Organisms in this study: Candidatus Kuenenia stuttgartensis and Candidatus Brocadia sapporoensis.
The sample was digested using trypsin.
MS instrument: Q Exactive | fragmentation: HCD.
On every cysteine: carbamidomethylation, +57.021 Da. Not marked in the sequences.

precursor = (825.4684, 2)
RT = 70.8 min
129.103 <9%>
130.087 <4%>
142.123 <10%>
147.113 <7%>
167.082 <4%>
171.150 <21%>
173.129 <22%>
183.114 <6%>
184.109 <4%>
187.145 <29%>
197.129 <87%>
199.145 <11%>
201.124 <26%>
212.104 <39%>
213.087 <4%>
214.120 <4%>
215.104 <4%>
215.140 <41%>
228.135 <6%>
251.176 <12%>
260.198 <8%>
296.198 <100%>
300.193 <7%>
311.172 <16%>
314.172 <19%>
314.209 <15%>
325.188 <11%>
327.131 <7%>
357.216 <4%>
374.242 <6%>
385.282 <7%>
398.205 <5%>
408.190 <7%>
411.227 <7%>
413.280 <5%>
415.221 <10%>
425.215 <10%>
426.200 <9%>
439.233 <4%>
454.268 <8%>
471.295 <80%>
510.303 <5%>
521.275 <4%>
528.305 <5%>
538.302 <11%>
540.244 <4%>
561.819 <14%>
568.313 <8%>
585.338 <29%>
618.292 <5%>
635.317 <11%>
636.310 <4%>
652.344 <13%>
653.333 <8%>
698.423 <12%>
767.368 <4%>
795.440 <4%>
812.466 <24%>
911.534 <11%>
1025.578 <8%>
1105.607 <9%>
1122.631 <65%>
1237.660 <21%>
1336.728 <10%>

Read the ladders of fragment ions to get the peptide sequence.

Charge 2+ and m/z 825.4684 put the neutral mass of the precursor at 1648.922 Da.

The y-ion series, read from the C-terminus, with a start of 19.018 (water plus a proton):
y1 147.113: +128.095 = K
y2 260.198: +113.085 = L/I
y3 374.242: +114.044 = N
y4 471.295: +97.053 = P
y5 585.338: +114.043 = N
y6 698.423: +113.085 = L/I
y7 812.466: +114.043 = N
y8 911.534: +99.068 = V
y9 1025.578: +114.044 = N
y10 1122.631: +97.053 = P
y11 1237.660: +115.029 = D
y12 1336.728: +99.068 = V
From the final y ion to the full peptide (MH+): 313.20 = a gap, not read here

b ladder from the N-terminus, baseline proton = 1.007:
b2 215.140: +214.133 = tentatively L/I + T, order unknown
b3 314.209: +99.069 = V
b4 413.280: +99.071 = V
b5 528.305: +115.025 = D

Sequence with mass gaps: <gap 214.133>VVDPNVNLNPNLK. Each L may be isoleucine.

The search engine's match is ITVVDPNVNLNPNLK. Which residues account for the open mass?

- IT: calculated 214.132, observed 214.133
Its calculated mass is 1648.915 Da, and the precursor gives 1648.922.

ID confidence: almost certain
Fragment assignments: [(129.103, "y1-H2O"), (130.087, "y1-NH3"), (147.113, "y1"), (171.150, "internal VV-CO"), (173.129, "internal TV-CO"), (183.114, "internal TV-H2O"), (184.109, "internal PN-CO"), (187.145, "a2"), (197.129, "b2-H2O"), (199.145, "internal VV"), (201.124, "internal TV"), (212.104, "internal PN"), (213.087, "internal DP"), (214.120, "internal NV"), (215.104, "internal VD"), (215.140, "b2"), (228.135, "internal NL"), (260.198, "y2"), (296.198, "b3-H2O"), (300.193, "internal TVV"), (311.172, "internal PNV"), (314.172, "internal VVD"), (314.209, "b3"), (325.188, "internal LNP"), (327.131, "internal DPN"), (357.216, "y3-NH3"), (374.242, "y3"), (385.282, "a4"), (411.227, "internal VVDP"), (413.280, "b4"), (415.221, "internal TVVD"), (425.215, "internal PNVN"), (426.200, "internal VDPN"), (439.233, "internal NLNP"), (454.268, "y4-NH3"), (471.295, "y4"), (528.305, "b5"), (538.302, "internal PNVNL"), (561.819, "y10(2+)"), (568.313, "y5-NH3"), (585.338, "y5"), (652.344, "internal PNVNLN"), (698.423, "y6"), (795.440, "y7-NH3"), (812.466, "y7"), (911.534, "y8"), (1025.578, "y9"), (1105.607, "y10-NH3"), (1122.631, "y10"), (1237.660, "y11"), (1336.728, "y12")]